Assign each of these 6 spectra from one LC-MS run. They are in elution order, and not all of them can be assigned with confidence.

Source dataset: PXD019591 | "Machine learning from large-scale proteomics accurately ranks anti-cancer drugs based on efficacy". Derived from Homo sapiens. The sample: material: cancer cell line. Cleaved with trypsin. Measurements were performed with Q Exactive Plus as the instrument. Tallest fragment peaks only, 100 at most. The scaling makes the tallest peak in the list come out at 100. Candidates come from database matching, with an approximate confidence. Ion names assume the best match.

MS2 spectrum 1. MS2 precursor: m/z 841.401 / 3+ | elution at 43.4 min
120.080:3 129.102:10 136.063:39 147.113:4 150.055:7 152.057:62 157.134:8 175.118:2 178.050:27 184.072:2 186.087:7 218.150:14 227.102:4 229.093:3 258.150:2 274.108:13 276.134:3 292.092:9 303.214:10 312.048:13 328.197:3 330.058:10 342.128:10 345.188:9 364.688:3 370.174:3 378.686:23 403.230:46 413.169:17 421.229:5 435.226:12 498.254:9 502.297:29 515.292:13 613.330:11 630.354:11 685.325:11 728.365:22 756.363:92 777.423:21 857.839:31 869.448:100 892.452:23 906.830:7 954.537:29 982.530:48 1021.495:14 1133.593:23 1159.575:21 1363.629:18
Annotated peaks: none made
Best hit: unidentified

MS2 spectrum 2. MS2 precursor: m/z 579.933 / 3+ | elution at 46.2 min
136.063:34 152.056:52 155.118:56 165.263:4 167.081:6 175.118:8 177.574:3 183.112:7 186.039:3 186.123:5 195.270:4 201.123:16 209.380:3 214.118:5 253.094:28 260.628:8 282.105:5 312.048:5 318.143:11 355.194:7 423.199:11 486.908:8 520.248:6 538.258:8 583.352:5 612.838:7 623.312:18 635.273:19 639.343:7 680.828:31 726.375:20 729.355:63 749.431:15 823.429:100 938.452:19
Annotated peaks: none made
Best hit: not identified

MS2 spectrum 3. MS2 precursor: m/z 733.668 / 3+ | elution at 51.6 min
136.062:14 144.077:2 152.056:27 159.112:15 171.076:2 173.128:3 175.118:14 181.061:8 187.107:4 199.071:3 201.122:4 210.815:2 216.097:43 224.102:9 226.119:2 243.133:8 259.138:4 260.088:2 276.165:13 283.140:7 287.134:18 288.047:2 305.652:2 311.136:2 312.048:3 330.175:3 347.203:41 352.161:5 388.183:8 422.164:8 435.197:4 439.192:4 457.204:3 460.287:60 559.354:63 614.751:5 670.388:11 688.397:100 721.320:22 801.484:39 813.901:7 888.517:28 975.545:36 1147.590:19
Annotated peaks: 173.128 (int. SL-CO); 175.118 (y1); 199.071 (b2-NH3); 201.122 (int. SL); 216.097 (b2); 243.133 (int. LE); 259.138 (a3); 260.088 (int. GDS); 276.165 (y2); 283.140 (int. PGQ); 287.134 (b3); 330.175 (y3-NH3); 347.203 (y3); 388.183 (b4); 457.204 (b5-H3PO4); 460.287 (y4); 559.354 (y5); 670.388 (y6-H2O); 688.397 (y6); 801.484 (y7); 813.901 (y16-H2O^2); 888.517 (y8); 975.545 (y9); 1147.590 (y11)
Best hit: SQATS(ph)PGQTNGDSSLEVLATR (confidence 0.70); or SQATSPGQT(ph)NGDSSLEVLATR (confidence 0.25)
From protein: PDZ and LIM domain protein 2 (PDLIM2, Q96JY6) | Protein positions: 83-103

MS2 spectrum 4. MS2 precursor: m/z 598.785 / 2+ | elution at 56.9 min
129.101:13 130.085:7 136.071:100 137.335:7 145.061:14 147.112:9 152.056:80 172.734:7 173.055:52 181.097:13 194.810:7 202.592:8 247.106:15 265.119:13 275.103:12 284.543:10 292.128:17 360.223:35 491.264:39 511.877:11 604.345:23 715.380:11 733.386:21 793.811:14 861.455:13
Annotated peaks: none made
Best hit: none found

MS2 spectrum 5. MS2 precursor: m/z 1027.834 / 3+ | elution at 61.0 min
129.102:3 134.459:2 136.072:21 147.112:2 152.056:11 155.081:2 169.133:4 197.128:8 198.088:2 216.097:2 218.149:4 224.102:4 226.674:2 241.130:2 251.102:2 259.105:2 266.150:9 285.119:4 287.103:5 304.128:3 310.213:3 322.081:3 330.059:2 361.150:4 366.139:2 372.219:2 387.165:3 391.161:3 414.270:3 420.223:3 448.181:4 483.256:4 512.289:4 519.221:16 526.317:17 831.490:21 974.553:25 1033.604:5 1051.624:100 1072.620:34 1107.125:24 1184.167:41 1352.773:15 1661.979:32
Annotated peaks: none made
Best hit: no reliable match

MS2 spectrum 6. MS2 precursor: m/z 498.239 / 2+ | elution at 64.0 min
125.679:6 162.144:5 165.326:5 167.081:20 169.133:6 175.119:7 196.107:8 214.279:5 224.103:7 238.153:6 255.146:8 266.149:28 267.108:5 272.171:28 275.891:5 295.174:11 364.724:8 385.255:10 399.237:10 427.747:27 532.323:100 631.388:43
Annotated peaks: none made
Best hit: no confident match